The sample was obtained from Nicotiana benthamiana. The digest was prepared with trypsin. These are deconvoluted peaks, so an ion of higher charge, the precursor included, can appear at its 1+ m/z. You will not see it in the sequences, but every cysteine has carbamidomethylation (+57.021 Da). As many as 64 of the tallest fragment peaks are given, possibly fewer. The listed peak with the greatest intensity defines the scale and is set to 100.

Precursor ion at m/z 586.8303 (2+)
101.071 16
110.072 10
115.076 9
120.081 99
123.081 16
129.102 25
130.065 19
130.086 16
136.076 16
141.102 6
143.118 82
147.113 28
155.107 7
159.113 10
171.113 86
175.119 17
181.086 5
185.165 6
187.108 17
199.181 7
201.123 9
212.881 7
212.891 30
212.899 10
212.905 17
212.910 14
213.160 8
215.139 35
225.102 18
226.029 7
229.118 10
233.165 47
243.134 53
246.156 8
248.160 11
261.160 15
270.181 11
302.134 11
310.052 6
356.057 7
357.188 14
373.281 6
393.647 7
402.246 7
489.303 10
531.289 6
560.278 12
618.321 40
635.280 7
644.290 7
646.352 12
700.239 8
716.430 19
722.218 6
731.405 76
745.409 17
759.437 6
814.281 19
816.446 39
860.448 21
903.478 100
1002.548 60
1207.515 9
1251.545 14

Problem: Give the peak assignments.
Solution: 129.10 y1-H2O; 130.09 y1-NH3; 143.12 a2; 147.11 y1; 171.11 b2; 270.18 b3; 373.28 y3; 745.41 y6; 816.45 y7; 903.48 y8; 1002.55 y9

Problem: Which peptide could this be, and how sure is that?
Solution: AVVSANEELIK
P(correct): 99%

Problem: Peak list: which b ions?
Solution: b2 and b3.

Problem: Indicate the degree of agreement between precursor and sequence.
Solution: Calculation gives m/z 586.8297, hence an error of +1.0 ppm.

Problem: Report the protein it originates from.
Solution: ABC transporter F family member 4-like (LOC104220338, A0A1U7VNL0, Nicotiana sylvestris), residues 242 to 252 (shared; other genes: 2).

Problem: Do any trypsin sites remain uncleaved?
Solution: The peptide contains none.